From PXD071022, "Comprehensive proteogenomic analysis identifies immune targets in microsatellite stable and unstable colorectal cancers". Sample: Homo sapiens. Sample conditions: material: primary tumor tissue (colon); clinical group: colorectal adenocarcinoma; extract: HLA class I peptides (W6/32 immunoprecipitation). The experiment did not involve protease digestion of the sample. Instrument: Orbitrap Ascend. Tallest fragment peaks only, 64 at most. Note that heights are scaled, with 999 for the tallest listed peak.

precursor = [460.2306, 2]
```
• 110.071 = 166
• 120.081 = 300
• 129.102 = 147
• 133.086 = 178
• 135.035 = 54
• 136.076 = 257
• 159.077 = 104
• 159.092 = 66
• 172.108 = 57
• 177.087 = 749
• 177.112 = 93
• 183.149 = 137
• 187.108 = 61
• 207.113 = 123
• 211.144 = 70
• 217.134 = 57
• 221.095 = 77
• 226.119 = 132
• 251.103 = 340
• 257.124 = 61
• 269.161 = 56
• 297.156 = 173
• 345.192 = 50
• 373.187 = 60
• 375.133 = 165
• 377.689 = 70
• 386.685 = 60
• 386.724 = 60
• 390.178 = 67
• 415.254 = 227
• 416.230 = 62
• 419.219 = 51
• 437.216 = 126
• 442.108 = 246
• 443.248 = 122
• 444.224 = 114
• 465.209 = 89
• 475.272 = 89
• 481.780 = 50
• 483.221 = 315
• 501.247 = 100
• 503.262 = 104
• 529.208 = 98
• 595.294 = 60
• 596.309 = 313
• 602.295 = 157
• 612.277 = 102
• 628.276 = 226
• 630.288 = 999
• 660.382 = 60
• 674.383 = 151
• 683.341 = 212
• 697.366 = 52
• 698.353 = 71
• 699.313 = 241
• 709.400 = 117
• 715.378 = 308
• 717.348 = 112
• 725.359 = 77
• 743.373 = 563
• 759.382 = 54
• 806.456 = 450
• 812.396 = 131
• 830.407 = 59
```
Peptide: FPGAAGEISA - possible or KWEGELGT - possible
Fragment annotation, taking the likeliest candidate: 120.081: imm(F) | 159.077: y2-H2O | 177.087: y2 | 217.134: a2 | 226.119: int. PGA | 257.124: int. GAAG | 297.156: int. PGAA | 345.192: a4 | 373.187: b4 | 416.230: a5 | 444.224: b5 | 483.221: int. PGAAGE | 501.247: b6 | 602.295: a7 | 612.277: b7-H2O | 630.288: b7 | 715.378: a8 | 725.359: b8-H2O | 743.373: b8 | 812.396: b9-H2O | 830.407: b9